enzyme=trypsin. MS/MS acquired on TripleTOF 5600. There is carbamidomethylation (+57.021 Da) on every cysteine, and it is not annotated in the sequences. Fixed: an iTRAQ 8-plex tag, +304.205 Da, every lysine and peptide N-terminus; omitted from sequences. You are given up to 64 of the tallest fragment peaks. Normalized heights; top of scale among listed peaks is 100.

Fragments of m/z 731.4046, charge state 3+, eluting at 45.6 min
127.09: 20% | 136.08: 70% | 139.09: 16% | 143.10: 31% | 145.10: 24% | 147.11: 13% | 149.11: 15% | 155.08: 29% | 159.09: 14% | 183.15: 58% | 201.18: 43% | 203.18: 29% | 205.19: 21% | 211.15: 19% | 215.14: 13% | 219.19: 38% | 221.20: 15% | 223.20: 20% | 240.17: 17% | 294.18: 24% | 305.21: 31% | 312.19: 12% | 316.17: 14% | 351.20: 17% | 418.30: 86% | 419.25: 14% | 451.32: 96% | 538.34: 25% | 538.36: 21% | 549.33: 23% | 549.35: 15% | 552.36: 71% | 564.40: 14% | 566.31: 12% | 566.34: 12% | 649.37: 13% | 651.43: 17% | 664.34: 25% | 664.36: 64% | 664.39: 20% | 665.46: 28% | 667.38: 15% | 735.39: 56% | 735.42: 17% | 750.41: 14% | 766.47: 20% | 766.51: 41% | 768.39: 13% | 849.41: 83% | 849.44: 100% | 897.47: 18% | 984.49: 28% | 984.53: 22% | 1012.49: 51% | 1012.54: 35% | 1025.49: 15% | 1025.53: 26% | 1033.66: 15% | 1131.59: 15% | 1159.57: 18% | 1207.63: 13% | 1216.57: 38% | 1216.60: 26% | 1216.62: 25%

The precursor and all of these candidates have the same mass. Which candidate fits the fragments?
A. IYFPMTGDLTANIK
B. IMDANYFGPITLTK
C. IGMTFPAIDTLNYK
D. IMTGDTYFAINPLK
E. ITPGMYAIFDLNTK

Answer: B

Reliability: 0.99
Peak identities: 127.09 is internal GP-CO | 136.08 is Imm-Y | 155.08 is internal GP | 183.15 is internal PI-CO | 211.15 is internal PI | 305.21 is whole tag | 312.19 is internal PIT | 418.30 is b1+ | 451.32 is y1+ | 549.33 is b2+ | 552.36 is y2+ | 664.36 is b3+ | 665.46 is y3+ | 735.39 is b4+ | 766.51 is y4+ | 849.44 is b5+ | 1012.49 is b6+ | 1033.66 is y7+ | 1159.57 is b7+ | 1216.60 is b8+